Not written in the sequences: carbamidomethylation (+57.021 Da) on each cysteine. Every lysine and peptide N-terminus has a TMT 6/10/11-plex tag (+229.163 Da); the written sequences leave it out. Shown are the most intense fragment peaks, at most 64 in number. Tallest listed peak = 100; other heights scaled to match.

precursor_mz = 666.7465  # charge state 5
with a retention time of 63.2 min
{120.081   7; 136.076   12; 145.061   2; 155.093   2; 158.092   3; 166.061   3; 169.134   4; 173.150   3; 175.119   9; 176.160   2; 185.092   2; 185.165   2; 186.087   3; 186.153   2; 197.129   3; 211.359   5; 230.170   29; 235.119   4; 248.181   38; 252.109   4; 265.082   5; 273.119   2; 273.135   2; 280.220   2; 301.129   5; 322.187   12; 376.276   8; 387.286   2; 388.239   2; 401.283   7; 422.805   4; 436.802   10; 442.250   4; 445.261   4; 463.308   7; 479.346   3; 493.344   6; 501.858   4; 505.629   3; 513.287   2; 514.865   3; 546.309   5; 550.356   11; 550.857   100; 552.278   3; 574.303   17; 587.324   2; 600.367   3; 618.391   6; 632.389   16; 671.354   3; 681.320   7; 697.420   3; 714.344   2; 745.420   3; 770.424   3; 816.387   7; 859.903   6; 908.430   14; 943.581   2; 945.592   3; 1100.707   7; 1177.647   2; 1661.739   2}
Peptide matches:
1. KLTALDYHNPSGFNCKDETEFR	0.90
Modifications: only the fixed ones; Chemical formula: C139[13C]12H232N35[15N]3O44S; Bonds covered: 13 of 21; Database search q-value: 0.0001; Protein's organism: Mus musculus; Measured neutral mass: 3328.696 Da
Explained peaks:
175.119: y1
322.187: y2
552.278: y4
681.320: y5
714.344: y9 2+
816.387: y11 2+
859.903: y12 2+
908.430: y13 2+
401.283: b3 2+
436.802: b4 2+
493.344: b5 2+
1100.707: b6
550.857: b6 2+
632.389: b7 2+
505.629: b9 3+
158.092: y1-NH3
145.061: internal SG
185.092: internal PS
252.109: internal HN
273.135: internal YH-CO
301.129: internal YH
120.081: imm F
136.076: imm Y
230.170: cleaved tag

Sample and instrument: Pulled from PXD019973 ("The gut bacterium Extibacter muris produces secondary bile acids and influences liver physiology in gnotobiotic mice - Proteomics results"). organism=Mus musculus. The sample: material: liver. The peptides come from proteins digested with trypsin. The instrument was Q Exactive HF.